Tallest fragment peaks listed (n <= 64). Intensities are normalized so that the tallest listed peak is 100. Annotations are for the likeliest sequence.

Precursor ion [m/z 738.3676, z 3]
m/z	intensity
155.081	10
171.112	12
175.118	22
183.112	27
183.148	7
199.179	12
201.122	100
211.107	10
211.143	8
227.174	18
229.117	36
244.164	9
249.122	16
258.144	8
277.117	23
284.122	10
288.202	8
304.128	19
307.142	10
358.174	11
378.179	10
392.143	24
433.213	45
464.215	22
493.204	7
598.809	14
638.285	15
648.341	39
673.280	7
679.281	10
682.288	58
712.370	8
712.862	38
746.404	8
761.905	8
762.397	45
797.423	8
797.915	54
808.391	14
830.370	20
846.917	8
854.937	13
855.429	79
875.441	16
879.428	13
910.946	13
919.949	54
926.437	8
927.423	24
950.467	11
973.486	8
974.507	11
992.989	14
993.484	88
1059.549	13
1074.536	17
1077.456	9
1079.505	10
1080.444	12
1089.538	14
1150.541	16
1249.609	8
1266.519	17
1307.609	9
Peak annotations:
ion	m/z
y_1+	175.118
a_2+	201.122
b_2-H2O+	211.107
b_2+	229.117
b_3-H2O+	358.174
internal FED	392.143
y_4+	433.213
b_6-H2O+	673.280
y_13++	712.370
y_14++	761.905
y_15++	797.423
y_16++	854.937
b_17-NH3++	910.946
y_9+	926.437
y_18++	992.989
First choice: EVFEDAVEVRLPPGQNGSNR
Posterior probability: 90%
Modified residues: none; Explained intensity: 25%; Bonds covered: 8 of 19; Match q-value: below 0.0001; Protein match: Nucleolin (ncl, A0A671Z3U5); Species: Sparus aurata; Precursor neutral mass: 2212.081 Da; Order not shown by the fragments: E1-V2, F3-E4, E8-L11, P12-N16, G17-N19

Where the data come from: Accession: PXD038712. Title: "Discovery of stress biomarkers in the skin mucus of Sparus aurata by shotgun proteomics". The sample material stems from Sparus aurata. Conditions of this sample: material: skin mucus; treatment: hypoxia. Protease used: trypsin. Acquired on Q Exactive.